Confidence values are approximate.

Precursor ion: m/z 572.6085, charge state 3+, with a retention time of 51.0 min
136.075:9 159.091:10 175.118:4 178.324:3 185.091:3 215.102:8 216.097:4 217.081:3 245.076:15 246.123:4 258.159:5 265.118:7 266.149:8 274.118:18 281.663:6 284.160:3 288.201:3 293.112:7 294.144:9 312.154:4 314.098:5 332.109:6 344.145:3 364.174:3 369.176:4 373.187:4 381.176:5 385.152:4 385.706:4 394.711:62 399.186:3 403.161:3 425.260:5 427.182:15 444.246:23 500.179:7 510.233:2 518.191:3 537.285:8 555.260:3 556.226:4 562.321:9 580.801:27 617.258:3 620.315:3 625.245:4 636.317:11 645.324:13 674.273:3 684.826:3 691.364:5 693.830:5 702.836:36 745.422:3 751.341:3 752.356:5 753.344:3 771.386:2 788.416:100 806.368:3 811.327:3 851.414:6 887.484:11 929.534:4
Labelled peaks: y(1) = 175.12; y(2) = 288.20; y(3) = 425.26; y(4) = 562.32; y(4) 2+ = 281.66; y(5) = 691.36; y(6) = 788.42; y(6) 2+ = 394.71; y(7) = 887.48; y(7) 2+ = 444.25; y(8) 2+ = 537.29; y(9) 2+ = 580.80; y(10) 2+ = 645.32; y(11) 2+ = 702.84; b(3) = 312.15; b(4) = 427.18; b(5) = 556.23; y(6)-NH3 = 771.39; y(6)-H2O 2+ = 385.71; y(10)-H2O 2+ = 636.32; y(11)-H2O 2+ = 693.83; b(3)-H2O = 294.14; b(6)-H2O = 625.25; b(7)-H2O = 811.33; a(2) = 185.09; a(3) = 284.16; a(4) = 399.19; internal VD = 215.10; internal ES = 217.08; internal DE = 245.08; internal SW-CO = 246.12; internal SW = 274.12; internal DES-H2O = 314.10; internal DES = 332.11; internal VDE = 344.15; internal SWV = 373.19; internal ESW-H2O = 385.15; internal ESW = 403.16; internal DESW = 518.19; immonium W = 159.09
Hits:
1) (-17.03)-QTVDESWVPEHHLR, secure, 99%
PTMs: cyclisation to pyroglutamate on the N-terminus
Molecular formula: C76H110N22O24
Theoretical neutral mass: 1714.8063 Da
Mass error: -1.5 ppm
Explained intensity: 82%
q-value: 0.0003

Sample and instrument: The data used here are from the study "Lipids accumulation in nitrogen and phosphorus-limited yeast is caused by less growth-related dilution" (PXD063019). The study covers Yarrowia lipolytica and Rhodotorula toruloides. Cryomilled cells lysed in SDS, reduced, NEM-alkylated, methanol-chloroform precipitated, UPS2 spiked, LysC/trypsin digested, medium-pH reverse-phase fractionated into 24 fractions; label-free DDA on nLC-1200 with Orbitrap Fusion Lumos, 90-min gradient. The sample: strain: IFO0880; material: cells; method: label-free data-dependent acquisition, Orbitrap Fusion Lumos. The peptides result from digestion with trypsin. Acquired with HCD fragmentation.